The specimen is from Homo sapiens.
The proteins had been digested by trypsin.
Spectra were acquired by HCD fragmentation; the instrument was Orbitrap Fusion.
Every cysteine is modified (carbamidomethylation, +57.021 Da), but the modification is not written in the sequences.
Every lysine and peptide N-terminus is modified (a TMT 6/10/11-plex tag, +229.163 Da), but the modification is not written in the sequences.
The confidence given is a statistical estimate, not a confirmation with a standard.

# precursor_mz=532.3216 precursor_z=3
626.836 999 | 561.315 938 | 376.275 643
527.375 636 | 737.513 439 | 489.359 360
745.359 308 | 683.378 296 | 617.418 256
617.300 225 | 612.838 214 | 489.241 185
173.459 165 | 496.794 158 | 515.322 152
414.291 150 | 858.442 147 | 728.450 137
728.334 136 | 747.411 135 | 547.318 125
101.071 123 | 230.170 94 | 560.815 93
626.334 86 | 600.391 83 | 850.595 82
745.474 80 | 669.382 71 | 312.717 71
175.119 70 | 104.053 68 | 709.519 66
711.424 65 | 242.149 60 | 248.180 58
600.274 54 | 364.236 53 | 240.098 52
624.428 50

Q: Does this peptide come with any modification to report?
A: No modifications to list.

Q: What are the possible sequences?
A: ALLPLLQQGQER
Confidence in the match: 0.99

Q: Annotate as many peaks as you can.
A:
mz,ion
175.119,y1
489.241,y4
617.300,y5
745.359,y6
858.442,y7
414.291,b2
527.375,b3
624.428,b4
737.513,b5
850.595,b6
600.274,y5-17
728.334,y6-17
709.519,a5
101.071,Imm-Q
230.170,whole tag

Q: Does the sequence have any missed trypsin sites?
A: None.

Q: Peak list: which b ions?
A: b2, b3, b4, b5 and b6.

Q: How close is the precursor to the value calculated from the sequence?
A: Error +1.5 ppm vs. calculated m/z 532.3208.

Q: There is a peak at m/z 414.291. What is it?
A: Ion b2 is the peak at m/z 414.291: the first 2 residues (AL), charge 1+.